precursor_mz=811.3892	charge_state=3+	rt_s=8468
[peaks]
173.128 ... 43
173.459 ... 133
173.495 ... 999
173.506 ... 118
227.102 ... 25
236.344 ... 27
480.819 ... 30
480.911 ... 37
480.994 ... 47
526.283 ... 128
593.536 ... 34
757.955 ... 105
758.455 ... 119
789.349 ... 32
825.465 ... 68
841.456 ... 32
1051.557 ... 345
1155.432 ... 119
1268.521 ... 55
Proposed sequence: VFIM(+15.99)DNC(+58.01)EELIPEYLNFIR
Posterior probability: 60%
Precursor neutral mass: 2431.146 Da
Marked peaks: 825.465 y6 | 1051.557 y8 | 526.283 y8++ | 1155.432 b9 | 1268.521 b10

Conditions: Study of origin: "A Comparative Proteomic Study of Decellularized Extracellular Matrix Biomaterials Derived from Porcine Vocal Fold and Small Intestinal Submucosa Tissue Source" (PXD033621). The specimen is from Sus scrofa. Sample details: material: vocal fold; treatment: decellularized. The protease here was trypsin. The instrument was Orbitrap Fusion.